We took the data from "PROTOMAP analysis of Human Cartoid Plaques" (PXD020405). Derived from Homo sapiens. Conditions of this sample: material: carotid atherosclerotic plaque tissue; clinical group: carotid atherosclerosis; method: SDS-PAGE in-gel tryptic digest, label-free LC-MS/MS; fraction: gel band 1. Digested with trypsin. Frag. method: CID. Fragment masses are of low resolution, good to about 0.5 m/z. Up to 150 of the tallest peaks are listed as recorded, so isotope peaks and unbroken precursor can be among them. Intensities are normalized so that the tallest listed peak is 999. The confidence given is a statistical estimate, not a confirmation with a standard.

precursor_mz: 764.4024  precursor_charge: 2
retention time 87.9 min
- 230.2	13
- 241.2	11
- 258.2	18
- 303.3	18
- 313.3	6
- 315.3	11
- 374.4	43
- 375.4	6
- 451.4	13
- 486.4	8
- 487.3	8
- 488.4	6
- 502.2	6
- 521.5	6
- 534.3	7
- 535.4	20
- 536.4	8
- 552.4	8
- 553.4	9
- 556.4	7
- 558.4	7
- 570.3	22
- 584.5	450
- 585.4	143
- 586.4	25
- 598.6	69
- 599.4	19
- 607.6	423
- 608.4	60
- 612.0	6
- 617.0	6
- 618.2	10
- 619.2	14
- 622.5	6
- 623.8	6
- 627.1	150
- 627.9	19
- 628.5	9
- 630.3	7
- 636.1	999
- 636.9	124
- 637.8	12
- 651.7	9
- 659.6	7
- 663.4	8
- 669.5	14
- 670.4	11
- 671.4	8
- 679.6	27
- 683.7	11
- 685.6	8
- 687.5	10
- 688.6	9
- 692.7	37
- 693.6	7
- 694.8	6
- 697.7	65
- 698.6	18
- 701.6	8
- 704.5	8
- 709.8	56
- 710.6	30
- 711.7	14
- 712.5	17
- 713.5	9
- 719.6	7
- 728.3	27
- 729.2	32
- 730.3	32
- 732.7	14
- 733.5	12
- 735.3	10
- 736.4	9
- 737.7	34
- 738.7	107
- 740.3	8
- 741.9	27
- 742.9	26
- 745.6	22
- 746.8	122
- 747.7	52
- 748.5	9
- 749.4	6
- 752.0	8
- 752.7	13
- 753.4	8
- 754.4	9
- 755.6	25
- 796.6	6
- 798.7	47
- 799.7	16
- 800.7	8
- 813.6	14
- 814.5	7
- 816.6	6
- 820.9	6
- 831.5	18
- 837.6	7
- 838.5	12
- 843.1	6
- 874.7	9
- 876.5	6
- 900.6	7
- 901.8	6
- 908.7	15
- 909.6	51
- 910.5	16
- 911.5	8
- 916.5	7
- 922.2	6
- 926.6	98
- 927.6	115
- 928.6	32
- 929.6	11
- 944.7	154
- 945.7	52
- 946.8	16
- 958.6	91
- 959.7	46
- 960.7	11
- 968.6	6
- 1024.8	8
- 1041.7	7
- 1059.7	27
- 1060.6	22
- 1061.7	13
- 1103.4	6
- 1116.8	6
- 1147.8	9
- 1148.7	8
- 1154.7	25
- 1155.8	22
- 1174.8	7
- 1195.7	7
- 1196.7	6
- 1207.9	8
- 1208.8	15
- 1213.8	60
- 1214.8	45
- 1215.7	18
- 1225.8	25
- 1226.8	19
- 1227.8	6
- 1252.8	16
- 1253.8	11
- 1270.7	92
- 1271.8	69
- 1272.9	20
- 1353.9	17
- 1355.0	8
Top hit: [Carbamidomethyl]-SLGPGTC[Carbamidomethyl]TLPLAQR, 0.80; else another sequence or form, 0.20
Observed mass: 1526.790 Da
Peaks accounted for: 636.1: y12^2+ | 584.5: y5 | 607.6: y11^2+ | 944.7: b9 | 627.1: y12-H2O^2+ | 585.4: y5 isotope | 927.6: b9-NH3 | 926.6: b9-H2O | 1270.7: y12 | 958.6: y8 | 1271.8: y12 isotope | 697.7: y6 | 1213.8: y11 | 945.7: b9 isotope | 798.7: y7 | 959.7: y8 isotope | 1214.8: y11 isotope | 374.4: y3 | 692.7: y13^2+ | 730.3: b7 | 928.6: b9-NH3 isotope | 679.6: y6-H2O | 1059.7: y9 | 1225.8: b12 | 1154.7: b11 | 755.6: parent-H2O^2+ | 570.3: b6 | 1155.8: b11 isotope | 1060.6: y9 isotope | 1226.8: b12 isotope | 698.6: y6 isotope | 799.7: y7 isotope | 375.4: y3 isotope